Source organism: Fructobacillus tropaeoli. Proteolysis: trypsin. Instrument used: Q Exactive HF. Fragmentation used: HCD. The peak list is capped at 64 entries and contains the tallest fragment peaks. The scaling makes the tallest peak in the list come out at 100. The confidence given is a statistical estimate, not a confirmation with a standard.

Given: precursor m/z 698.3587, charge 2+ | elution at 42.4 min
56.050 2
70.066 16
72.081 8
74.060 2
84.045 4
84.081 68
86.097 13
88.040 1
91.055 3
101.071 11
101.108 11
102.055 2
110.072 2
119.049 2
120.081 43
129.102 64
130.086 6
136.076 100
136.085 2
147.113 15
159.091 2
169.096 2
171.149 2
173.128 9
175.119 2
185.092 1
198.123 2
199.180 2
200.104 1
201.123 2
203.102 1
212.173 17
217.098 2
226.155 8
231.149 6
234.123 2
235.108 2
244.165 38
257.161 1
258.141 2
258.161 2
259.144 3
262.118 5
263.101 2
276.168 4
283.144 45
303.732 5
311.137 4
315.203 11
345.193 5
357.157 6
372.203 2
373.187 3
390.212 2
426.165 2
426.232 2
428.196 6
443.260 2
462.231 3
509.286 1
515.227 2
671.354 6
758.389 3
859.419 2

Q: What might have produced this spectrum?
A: KFNFTSPMQAPK [0.99]

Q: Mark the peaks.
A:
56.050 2 n/a
70.066 16 imm(P)
72.081 8 n/a
74.060 2 imm(T)
84.045 4 imm(Q-NH3)
84.081 68 imm(K-NH3)
86.097 13 n/a
88.040 1 n/a
91.055 3 n/a
101.071 11 imm(Q)
101.108 11 a1
102.055 2 n/a
110.072 2 n/a
119.049 2 n/a
120.081 43 imm(F)
129.102 64 y1-H2O
130.086 6 y1-NH3
136.076 100 n/a
136.085 2 n/a
147.113 15 y1
159.091 2 n/a
169.096 2 n/a
171.149 2 n/a
173.128 9 n/a
175.119 2 n/a
185.092 1 n/a
198.123 2 n/a
199.180 2 n/a
200.104 1 n/a
201.123 2 n/a
203.102 1 n/a
212.173 17 n/a
217.098 2 n/a
226.155 8 y2-H2O
231.149 6 n/a
234.123 2 n/a
235.108 2 n/a
244.165 38 y2
257.161 1 n/a
258.141 2 n/a
258.161 2 b2-H2O
259.144 3 b2-NH3
262.118 5 n/a
263.101 2 n/a
276.168 4 b2
283.144 45 n/a
303.732 5 n/a
311.137 4 n/a
315.203 11 y3
345.193 5 n/a
357.157 6 internal PMQ
372.203 2 b3-H2O
373.187 3 b3-NH3
390.212 2 b3
426.165 2 n/a
426.232 2 y4-NH3
428.196 6 internal PMQA
443.260 2 y4
462.231 3 n/a
509.286 1 n/a
515.227 2 n/a
671.354 6 y6
758.389 3 y7
859.419 2 n/a

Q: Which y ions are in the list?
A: y1, y2, y3, y4, y6 and y7.

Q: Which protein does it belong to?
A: Large ribosomal subunit protein uL5 (rplE, A0A3F3HBK9), residues 20 to 31.

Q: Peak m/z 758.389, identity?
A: Assignment for m/z 758.389: y7, i.e. the last 7 residues (SPMQAPK), charge 1+.